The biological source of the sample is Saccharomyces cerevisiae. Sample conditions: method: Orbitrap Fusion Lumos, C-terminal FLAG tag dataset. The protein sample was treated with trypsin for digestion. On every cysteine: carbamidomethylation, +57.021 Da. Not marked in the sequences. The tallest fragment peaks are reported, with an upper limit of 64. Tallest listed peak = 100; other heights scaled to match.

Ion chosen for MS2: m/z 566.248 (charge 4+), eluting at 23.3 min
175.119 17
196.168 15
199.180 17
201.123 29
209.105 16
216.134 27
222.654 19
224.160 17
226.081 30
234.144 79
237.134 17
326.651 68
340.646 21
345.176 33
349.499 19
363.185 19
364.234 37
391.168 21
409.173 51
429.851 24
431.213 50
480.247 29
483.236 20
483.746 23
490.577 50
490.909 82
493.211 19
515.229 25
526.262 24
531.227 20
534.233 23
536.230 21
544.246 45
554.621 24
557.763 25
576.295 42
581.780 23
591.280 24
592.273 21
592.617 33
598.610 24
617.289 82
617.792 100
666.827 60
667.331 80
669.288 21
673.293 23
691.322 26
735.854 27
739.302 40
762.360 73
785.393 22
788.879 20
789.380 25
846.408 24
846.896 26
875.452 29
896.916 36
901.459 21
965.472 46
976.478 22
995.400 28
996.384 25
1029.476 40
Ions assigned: 216.13: y2-H2O, 234.14: y2, 340.65: b7++, 480.25: y4-CH4SO, 493.21: b14+++, 544.25: y4, 739.30: b14++, 785.39: y6, 995.40: b10, 1029.48: y8
Leading candidate: GGGHHSFEDAHTPM[Oxidation]LQM[Oxidation]YSK, 0.90
Formula: C96H140N28O32S2
Calculated mass: 2260.9630 Da
Backbone bonds with an ion: 6 of 19
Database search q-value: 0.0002
Species: Saccharomyces cerevisiae
Observed mass: 2260.963 Da
Order taken from the database: G1-F7, E8-A10, H11-T12, P13-M14, L15-Q16, M17-Y18, S19-K20